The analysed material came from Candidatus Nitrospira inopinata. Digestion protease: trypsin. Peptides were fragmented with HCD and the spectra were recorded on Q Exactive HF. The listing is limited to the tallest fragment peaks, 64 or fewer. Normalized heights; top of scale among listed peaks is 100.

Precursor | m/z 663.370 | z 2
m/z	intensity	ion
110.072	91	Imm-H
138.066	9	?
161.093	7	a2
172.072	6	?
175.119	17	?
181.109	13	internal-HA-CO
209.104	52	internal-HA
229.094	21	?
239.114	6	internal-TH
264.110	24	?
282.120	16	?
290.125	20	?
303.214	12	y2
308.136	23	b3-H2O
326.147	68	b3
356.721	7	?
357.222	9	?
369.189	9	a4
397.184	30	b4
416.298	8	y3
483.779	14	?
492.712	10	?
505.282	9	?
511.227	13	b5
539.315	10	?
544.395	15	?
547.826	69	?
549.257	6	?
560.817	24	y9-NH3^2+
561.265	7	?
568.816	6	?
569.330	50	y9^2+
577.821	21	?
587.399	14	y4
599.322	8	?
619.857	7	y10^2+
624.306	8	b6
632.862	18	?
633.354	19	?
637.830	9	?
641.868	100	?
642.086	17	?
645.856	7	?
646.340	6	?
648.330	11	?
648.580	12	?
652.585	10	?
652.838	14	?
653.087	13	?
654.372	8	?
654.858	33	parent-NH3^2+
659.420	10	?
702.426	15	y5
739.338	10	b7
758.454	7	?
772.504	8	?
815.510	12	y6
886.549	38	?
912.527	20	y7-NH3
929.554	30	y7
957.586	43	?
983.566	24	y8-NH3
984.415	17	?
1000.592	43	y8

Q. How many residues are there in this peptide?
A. Peptide length = 11 residues.

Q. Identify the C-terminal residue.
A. Lysine, written K.

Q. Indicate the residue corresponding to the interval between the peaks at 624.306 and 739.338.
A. With a residue mass of 115.027, aspartate (D) matches the gap of 115.032.

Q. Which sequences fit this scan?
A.
1. STHANLDK[Carbamyl]IRK 0.85

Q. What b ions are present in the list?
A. b3, b4, b5, b6 and b7.

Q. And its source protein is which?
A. Hydroxylamine dehydrogenase (hao, A0A0S4KTM8), residues 120 to 130.

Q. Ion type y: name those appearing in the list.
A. y2, y3, y4, y5, y6, y7, y8, y9 and y10.